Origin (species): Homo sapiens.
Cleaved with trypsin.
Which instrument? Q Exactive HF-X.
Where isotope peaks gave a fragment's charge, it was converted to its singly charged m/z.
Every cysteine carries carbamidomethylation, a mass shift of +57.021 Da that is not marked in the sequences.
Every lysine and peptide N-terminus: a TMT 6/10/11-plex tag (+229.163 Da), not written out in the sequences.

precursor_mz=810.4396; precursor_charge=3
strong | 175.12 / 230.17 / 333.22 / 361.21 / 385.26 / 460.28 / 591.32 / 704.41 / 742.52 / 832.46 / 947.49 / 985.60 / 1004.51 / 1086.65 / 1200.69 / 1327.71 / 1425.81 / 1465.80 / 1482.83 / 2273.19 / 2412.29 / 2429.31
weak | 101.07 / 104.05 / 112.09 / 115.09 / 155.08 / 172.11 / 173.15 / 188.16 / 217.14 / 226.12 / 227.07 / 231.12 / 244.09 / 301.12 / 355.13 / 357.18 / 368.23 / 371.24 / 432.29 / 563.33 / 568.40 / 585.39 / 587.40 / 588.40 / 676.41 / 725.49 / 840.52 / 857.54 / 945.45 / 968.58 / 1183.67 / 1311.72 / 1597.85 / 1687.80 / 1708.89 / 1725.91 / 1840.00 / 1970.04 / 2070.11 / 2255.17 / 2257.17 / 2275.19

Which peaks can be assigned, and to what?
742.52 = y4, 1482.83 = y12, 591.32 = b3, 2429.31 = precursor, 230.17 = tag ion, 947.49 = b6, 460.28 = b2, 361.21 = b1, 704.41 = b4, 175.12 = y1, 1004.51 = b7, 1200.69 = y9, 385.26 = y3, 985.60 = y7, 333.22 = a1, 832.46 = b5, 1086.65 = y8, 1425.81 = y11, 1465.80 = y12-NH3, 244.09 = int. QD, 1597.85 = y13, 1311.72 = y10-NH3, 101.07 = imm Q, 432.29 = a2, 226.12 = int. PQ, 676.41 = a4, 1708.89 = y14-NH3, 725.49 = y4-NH3, 368.23 = y3-NH3, 231.12 = int. VM, 1725.91 = y14, 857.54 = y5, 563.33 = a3, 1970.04 = y16, 1183.67 = y9-NH3, 155.08 = int. GP, 1687.80 = b14, 568.40 = int. KPL, 968.58 = y7-NH3, 357.18 = int. IQD, 112.09 = imm R-NH3, 840.52 = y5-NH3, 104.05 = imm M, 301.12 = int. QDG

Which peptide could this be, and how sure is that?
* MVMIQDGPQNTGADKPLR [99%]

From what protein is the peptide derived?
Far upstream element-binding protein 1 (FUBP1, Q96AE4), residues 219 to 236.